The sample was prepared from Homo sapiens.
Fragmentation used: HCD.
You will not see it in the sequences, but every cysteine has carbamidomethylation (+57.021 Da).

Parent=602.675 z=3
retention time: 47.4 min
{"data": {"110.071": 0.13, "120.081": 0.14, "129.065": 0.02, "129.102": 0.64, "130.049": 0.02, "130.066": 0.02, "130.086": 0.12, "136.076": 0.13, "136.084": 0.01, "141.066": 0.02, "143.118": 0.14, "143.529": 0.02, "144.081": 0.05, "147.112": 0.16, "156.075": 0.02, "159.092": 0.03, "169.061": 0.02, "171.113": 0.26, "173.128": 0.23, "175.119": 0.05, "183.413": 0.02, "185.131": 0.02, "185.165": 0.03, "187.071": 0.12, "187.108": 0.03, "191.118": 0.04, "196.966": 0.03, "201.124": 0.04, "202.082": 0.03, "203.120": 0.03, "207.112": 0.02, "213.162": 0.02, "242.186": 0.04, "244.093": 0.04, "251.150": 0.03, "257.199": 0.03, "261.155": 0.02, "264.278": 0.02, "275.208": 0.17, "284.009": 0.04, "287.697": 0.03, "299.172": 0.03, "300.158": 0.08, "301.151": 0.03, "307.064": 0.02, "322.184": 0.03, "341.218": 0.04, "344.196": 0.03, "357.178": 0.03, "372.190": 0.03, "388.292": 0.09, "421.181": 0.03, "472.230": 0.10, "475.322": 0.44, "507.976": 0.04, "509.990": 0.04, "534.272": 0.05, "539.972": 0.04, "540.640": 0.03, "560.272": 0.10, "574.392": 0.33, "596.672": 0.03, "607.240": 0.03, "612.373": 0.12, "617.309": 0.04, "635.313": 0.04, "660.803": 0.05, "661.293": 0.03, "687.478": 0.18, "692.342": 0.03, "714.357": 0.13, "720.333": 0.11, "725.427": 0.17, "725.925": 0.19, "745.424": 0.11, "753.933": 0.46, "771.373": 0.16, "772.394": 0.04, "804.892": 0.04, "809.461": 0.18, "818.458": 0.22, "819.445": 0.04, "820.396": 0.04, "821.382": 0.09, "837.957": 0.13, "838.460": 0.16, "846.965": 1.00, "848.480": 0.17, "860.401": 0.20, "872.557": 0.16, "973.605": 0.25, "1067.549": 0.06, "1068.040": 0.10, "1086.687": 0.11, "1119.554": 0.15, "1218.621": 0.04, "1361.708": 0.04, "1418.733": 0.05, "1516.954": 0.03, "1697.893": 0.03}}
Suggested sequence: LGEGPEHLTGQLVSLKK
Probability: 99%
Not ruled out: none found
PTMs: none
Molecular formula: C80H136N22O25
Matched intensity: 73%
Bond coverage: 14 of 16
Source protein: KICSTOR complex protein ITFG2 (ITFG2, Q969R8)
Protein positions: 160-176
Taxon: Homo sapiens
Residues the ladder does not order: P5-E6, G10-Q11
Fragment annotation:
147.112  y1
275.208  y2
388.292  y3
475.322  y4
574.392  y5
287.697  y5^2
687.478  y6
872.557  y8
973.605  y9
1086.687  y10
612.373  y11^2
725.427  y13^2
753.933  y14^2
818.458  y15^2
846.965  y16^2
171.113  b2
300.158  b3
357.178  b4
720.333  b7
1119.554  b11
560.272  b11^2
1418.733  b14
129.102  y1-H2O
130.086  y1-NH3
257.199  y2-H2O
745.424  y14-NH3^2
809.461  y15-H2O^2
837.957  y16-H2O^2
838.460  y16-NH3^2
143.118  a2
596.672  precursor-H2O^3
169.061  GE-H2O internal
173.128  SL-CO internal
185.165  LV-CO internal
187.071  GE internal
187.108  VS internal
201.124  SL internal
213.162  LV internal
242.186  LK internal
244.093  GEG internal
251.150  HL internal
299.172  GQL internal
341.218  QLV internal
421.181  GPEH internal
635.313  PEHLTG internal
110.071  Imm-H
725.925  y13^2 13C